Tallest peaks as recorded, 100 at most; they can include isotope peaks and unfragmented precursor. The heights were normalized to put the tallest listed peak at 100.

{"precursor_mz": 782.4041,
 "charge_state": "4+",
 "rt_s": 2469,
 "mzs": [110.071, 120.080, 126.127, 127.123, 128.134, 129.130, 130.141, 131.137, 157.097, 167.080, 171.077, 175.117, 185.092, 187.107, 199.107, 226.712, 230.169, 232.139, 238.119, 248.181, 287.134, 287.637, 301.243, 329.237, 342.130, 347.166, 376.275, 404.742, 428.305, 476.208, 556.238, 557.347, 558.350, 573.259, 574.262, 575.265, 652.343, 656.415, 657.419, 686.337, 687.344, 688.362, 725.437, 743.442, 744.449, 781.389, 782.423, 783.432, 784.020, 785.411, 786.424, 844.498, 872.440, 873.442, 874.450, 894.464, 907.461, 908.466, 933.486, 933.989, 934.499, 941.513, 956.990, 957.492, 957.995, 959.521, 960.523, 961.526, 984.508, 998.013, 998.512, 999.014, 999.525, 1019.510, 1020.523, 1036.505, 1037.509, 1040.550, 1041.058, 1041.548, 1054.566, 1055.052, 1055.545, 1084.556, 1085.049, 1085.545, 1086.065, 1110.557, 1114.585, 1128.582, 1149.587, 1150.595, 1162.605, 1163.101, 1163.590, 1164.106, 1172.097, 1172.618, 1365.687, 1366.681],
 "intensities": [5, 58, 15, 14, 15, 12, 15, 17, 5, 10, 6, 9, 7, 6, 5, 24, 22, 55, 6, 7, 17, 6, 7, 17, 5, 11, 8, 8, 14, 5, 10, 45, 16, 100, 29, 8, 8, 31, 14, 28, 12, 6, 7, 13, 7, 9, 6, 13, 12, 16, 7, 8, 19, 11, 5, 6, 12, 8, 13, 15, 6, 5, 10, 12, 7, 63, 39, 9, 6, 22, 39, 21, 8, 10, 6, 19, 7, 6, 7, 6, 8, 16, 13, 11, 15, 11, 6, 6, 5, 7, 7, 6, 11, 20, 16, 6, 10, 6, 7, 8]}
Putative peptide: (tmt)-VVEVSTDPSAPSRPVDELFSVIPEDGR (99%)
Modifications: a TMT 6/10/11-plex tag on the N-terminus | Molecular formula: C134[13C]4H221N34[15N]O47 | Monoisotopic mass: 3125.6084 Da | Error: -6.7 ppm | Share of listed intensity explained: 82% | Bond coverage: 19 of 26 | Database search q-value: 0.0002
Labelled peaks: 175.12: y1; 232.14: y2; 347.17: y3; 476.21: y4; 573.26: y5; 287.13: y5²⁺; 686.34: y6; 785.41: y7; 872.44: y8; 1019.51: y9; 956.99: y17²⁺; 1084.56: y20²⁺; 329.24: b1; 428.31: b2; 557.35: b3; 656.42: b4; 743.44: b5; 844.50: b6; 959.52: b7; 933.49: b16²⁺; 998.01: b17²⁺; 1054.57: b18²⁺; 556.24: y5-NH3; 1114.59: y10-H2O; 725.44: b5-H2O; 941.51: b7-H2O; 1162.61: b20-H2O²⁺; 1163.10: b20-NH3²⁺; 301.24: a1; 157.10: int. PS-CO; 167.08: int. PS-H2O; 185.09: int. PS; 187.11: int. VS; 342.13: int. PED; 652.34: int. PSRPVD; 120.08: imm. F; 230.17: tag ion; 126.13: tag reporter; 127.12: tag reporter; 128.13: tag reporter; 129.13: tag reporter; 130.14: tag reporter; 131.14: tag reporter; 287.64: y5²⁺ iso1; 558.35: b3 iso1; 574.26: y5 iso1; 575.27: y5 iso2; 657.42: b4 iso1; 687.34: y6 iso1; 744.45: b5 iso1; 786.42: y7 iso1; 873.44: y8 iso1; 874.45: y8 iso2; 933.99: b16²⁺ iso1; 934.50: b16²⁺ iso2; 957.49: y17²⁺ iso1; 958.00: y17²⁺ iso2; 960.52: b7 iso1; 961.53: b7 iso2; 998.51: b17²⁺ iso1; 999.01: b17²⁺ iso2; 999.53: b17²⁺ iso3; 1020.52: y9 iso1; 1055.05: b18²⁺ iso1; 1055.55: b18²⁺ iso2; 1085.05: y20²⁺ iso1; 1085.55: y20²⁺ iso2; 1086.07: y20²⁺ iso3; 1163.59: b20-NH3²⁺ iso1; 1164.11: b20-NH3²⁺ iso2

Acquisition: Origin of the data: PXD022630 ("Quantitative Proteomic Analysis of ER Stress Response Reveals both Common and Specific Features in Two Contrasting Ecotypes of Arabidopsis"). The sample analysed here came from Arabidopsis thaliana. Recorded for this sample: material: whole seedlings. Digestion: trypsin. Recorded with HCD fragmentation (instrument: Q Exactive).